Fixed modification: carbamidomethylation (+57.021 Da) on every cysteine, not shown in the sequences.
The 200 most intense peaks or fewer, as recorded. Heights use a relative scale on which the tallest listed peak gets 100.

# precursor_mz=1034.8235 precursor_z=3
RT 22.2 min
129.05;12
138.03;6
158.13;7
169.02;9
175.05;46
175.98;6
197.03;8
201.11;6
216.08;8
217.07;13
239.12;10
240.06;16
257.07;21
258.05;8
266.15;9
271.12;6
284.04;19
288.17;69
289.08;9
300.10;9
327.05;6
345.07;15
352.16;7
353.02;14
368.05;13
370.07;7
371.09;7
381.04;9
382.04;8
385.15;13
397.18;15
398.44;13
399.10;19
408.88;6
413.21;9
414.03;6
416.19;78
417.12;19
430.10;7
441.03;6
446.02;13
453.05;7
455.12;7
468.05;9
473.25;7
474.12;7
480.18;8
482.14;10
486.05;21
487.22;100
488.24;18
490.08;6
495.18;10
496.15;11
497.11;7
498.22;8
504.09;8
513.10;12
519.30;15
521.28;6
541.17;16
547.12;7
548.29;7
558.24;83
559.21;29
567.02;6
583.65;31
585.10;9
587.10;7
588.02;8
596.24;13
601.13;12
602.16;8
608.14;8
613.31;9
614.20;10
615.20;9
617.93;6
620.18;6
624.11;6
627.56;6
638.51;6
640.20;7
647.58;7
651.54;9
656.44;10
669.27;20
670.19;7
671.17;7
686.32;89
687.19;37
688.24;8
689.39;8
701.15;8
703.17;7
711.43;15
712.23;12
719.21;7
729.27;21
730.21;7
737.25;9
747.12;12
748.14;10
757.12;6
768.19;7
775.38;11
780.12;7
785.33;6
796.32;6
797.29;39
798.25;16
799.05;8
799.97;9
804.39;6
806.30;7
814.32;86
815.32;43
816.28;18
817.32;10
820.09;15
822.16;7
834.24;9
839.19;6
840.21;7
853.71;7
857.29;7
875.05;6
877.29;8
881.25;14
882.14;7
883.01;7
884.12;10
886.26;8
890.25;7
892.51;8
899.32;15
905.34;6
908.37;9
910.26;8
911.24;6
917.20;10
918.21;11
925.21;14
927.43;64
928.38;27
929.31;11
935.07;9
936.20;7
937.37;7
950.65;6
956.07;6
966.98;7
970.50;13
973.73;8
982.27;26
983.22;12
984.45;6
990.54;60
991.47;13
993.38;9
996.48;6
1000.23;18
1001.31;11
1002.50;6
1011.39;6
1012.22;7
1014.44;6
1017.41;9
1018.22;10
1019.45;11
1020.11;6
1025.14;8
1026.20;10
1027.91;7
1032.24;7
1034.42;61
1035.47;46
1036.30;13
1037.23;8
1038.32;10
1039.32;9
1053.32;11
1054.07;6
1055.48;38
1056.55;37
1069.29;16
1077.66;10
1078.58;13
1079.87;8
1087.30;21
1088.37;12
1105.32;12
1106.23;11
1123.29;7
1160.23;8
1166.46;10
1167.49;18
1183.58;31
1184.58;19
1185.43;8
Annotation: 175.05 y1+ +R, 288.17 y2+ +L, 416.19 y3+ +Q, 487.22 y4+ +A, 558.24 y5+ +A, 686.32 y6+ +Q, 814.32 y7+ +Q, 927.43 y8+ +L, 1055.48 y9+ +Q, 1183.58 y10+ +Q, 892.51 y15++, 990.54 y17++ +PV, 201.11 b2+ +EA, 504.09 b5+ +TDS, 747.12 b7+ +QD, 834.24 b8+ +S, 1123.29 b11+ +TTS, 669.27 y6-NH3+, 284.04 b3-H2O+, 614.20 b6-H2O+, 1105.32 b11-H2O+, 488.24 y4+ M+1, 559.21 y5+ M+1, 670.19 y6-NH3+ M+1, 687.19 y6+ M+1, 815.32 y7+ M+1, 928.38 y8+ M+1, 1106.23 b11-H2O+ M+1, 1184.58 y10+ M+1
Possible identities: {"EATDSQDSTTSPVSEQQQQQLQQAAQLR": 0.99}
Modifications: none
Elemental formula: C124H204N40O53
Mass error: -0.3 ppm
Matched intensity: 37%
Bonds covered: 16 of 27
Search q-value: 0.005
Protein: EG:100G10.6 protein (Lint-O, O76866)
Measured neutral mass: 3101.449 Da
Residues the ladder does not order: E1-A2, T3-S5, Q6-D7, T9-S11, P12-V13, S14-Q18

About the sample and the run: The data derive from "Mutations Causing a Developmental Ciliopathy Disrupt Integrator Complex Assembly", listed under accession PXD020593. Organisms in this study: Drosophila melanogaster and Homo sapiens. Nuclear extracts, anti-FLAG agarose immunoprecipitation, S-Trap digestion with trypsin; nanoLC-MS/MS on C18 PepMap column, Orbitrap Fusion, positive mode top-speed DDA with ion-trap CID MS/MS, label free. Conditions of this sample: strain: S2. Digestion: trypsin. Instrument of acquisition: Orbitrap Fusion. Expect fragment mass errors of up to 0.5 m/z.